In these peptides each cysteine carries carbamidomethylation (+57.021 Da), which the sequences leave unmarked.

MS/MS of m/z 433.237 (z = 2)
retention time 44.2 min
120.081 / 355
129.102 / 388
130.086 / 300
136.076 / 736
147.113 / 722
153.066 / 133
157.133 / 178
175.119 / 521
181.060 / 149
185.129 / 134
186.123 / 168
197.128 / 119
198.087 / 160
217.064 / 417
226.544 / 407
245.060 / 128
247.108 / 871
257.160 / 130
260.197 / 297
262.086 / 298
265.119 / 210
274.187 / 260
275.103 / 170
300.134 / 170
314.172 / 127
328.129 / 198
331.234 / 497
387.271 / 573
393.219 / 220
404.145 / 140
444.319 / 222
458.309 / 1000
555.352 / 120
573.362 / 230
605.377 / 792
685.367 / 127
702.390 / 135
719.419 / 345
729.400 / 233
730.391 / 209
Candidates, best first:
#1 EYEIAIK (75%)
#2 EYELAIK (25%)
Ions assigned (best match): 129.102 y1-H2O, 130.086 y1-NH3, 136.076 Y immonium, 147.113 y1, 260.197 y2, 265.119 a2, 275.103 b2-H2O, 314.172 int EIA, 331.234 y3, 404.145 b3-H2O, 444.319 y4, 555.352 y5-H2O, 573.362 y5
Probably mixed in: M[Oxidation]NFALVR/2 at m/z 433.73, with 175.119 y1, 262.086 b2, 274.187 y2, 387.271 y3, 458.309 y4, 605.377 y5, 719.419 y6

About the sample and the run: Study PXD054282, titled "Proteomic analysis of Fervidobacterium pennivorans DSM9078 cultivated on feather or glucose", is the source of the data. Taxonomy: Fervidobacterium pennivorans DSM 9078. Proteolysis was carried out with trypsin. Analysis was carried out on Orbitrap Exploris 480.